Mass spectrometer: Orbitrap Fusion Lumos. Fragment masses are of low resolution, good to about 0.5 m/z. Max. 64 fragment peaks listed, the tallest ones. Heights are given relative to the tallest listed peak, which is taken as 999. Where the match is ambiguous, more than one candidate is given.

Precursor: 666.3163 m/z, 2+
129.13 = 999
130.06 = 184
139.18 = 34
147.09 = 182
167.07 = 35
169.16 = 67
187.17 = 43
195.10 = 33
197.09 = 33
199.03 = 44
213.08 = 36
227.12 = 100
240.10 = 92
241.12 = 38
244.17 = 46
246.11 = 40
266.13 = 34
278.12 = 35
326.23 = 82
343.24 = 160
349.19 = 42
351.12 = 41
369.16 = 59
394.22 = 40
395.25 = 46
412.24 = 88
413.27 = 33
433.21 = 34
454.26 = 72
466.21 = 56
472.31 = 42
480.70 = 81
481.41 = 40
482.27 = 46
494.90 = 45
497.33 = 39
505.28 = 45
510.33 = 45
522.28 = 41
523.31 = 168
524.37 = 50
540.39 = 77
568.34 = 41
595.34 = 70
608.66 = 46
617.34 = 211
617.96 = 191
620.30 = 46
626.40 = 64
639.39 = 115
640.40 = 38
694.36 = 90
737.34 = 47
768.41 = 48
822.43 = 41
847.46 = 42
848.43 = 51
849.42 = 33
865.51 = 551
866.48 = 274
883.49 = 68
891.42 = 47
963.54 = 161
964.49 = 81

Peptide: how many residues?
Its length is 11 residues.

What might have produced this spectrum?
#1 (-h2o)-EEKPEVQS(ph)PVK: very strong

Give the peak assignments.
{"y(1)+": 147.09, "y(2)+": 246.11, "y(3)+": 343.24, "y(4)+": 510.33, "y(6)+": 737.34, "y(8)+": 963.54, "y(8)++": 482.27, "b(2)+": 241.12, "b(3)+": 369.16, "b(4)+": 466.21, "b(5)+": 595.34, "b(6)+": 694.36, "b(7)+": 822.43, "y(1)-H2O+": 129.13, "y(3)-NH3+": 326.23, "y(4)-H3PO4+": 412.24, "y(5)-H3PO4+": 540.39, "y(5)-H2O+": 620.30, "y(6)-H3PO4+": 639.39, "y(7)-H3PO4+": 768.41, "y(7)-H2O+": 848.43, "y(8)-H3PO4+": 865.51, "y(9)-H3PO4++": 497.33, "b(3)-H2O+": 351.12, "b(8)-H3PO4+": 891.42, "a(2)+": 213.08, "prec-H3PO4++": 617.34, "y(4)-H3PO4+ M+1": 413.27, "y(6)-H3PO4+ M+1": 640.40, "y(8)+ M+1": 964.49}

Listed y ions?
y1, y2, y3, y4, y6 and y8.

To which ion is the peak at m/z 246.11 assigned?
Peak m/z 246.11 -> y(2)+: the last 2 residues (VK), charge 1+.

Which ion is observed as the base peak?
m/z: 129.13 | Ion: y(1)-H2O+ | Description: the last residue (K), charge 1+ after loss of water

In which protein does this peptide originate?
(E3-independent) E2 ubiquitin-conjugating enzyme UBE2O (Ube2o, Q6ZPJ3), residues 886 to 896.